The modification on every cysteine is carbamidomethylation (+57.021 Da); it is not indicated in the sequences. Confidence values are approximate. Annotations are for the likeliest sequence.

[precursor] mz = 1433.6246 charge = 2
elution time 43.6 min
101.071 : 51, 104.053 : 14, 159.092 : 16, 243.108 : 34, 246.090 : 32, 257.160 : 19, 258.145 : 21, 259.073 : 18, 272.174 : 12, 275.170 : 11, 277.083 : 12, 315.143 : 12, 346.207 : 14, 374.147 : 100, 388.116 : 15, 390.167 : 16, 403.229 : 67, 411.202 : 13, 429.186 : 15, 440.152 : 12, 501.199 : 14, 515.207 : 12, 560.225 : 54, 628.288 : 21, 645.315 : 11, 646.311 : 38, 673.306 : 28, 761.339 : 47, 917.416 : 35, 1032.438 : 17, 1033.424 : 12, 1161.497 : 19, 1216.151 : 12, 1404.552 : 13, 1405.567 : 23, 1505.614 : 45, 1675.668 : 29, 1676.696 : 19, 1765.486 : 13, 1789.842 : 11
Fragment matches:
ion	m/z
y7	761.339
y11	1161.497
y15	1505.614
b2 +MN	246.090
b3 +Q	374.147
b4 +W	560.225
b5 +L	673.306
a5	645.315
int. LEM[+15.9949]	390.167
int. NQW	429.186
imm. Q	101.071
imm. M	104.053
imm. W	159.092
Putative IDs:
* MNQWLEM[+15.9949]EIGITGGEEDGVNNEAADK (high)
Formula: C118H184N32O47S2 | Calculated mass: 2865.2433 Da | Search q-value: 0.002 | Protein match: Fructose-bisphosphate aldolase (DASC09_045880, A0AAV5QQR6) | Location: 168-193 | Residues whose order the peaks leave open: M1-N2, E6-I11, T12-E15, E16-V19, N20-K26

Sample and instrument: Sample species: Saccharomycopsis capsularis. Conditions of this sample: strain: CBS7262; material: cells; time: vegetative growth, 3 days; medium: YPD agar. The digest was prepared with trypsin. Recorded with HCD fragmentation (instrument: Q Exactive).